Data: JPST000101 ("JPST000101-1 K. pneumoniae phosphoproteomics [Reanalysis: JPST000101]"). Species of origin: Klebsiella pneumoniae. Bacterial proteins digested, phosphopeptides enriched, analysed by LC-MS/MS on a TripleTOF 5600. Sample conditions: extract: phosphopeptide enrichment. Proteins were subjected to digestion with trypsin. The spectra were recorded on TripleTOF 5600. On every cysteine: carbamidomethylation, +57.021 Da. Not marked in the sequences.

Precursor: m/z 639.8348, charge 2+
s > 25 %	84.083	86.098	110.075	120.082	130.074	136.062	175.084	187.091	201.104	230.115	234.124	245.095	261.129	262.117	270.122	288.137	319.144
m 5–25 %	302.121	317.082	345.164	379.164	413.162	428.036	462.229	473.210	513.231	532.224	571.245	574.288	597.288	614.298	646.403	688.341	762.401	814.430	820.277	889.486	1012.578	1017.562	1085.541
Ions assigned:
646.403 → y5
889.486 → y7 +GW
1017.562 → y9 +GA
262.117 → b2 +NF
319.144 → b3 +G
245.095 → b2-NH3
302.121 → b3-NH3
234.124 → a2
84.083 → imm(K-NH3)
86.098 → imm(L/I)
120.082 → imm(F)
Putative peptide: NFGAGWTWLVK
P(correct): 0.90
Mods: none
Chemical formula: C63H87N15O14
Theoretical neutral mass: 1277.6557 Da
Error: -0.5 ppm
Matched intensity: 32%
Backbone bonds with an ion: 4 of 10
Organism: Klebsiella pneumoniae
Precursor neutral mass: 1277.655 Da